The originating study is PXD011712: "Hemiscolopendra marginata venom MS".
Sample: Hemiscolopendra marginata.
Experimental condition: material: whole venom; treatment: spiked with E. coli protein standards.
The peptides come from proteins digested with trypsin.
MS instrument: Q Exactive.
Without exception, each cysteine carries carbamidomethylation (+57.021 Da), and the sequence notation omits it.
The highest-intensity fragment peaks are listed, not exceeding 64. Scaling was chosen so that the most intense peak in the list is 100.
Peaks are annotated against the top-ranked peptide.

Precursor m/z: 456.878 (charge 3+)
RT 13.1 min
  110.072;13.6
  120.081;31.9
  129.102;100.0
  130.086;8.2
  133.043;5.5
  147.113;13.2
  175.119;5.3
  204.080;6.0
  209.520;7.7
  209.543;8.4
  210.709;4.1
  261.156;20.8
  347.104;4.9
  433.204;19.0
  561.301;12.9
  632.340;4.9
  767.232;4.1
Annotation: {"120.081": "immonium F", "129.102": "y1-18", "130.086": "y1-17", "133.043": "immonium C(cam)", "147.113": "y1", "261.156": "y3", "347.104": "internal-CAD", "433.204": "y5", "561.301": "y6", "632.340": "y7"}
Hits:
1. KCADDFAKGDGGK [0.90]
Mods: only the fixed ones
Theoretical neutral mass: 1367.6140 Da
Share of listed intensity explained: 82%
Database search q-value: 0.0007
Observed mass: 1367.612 Da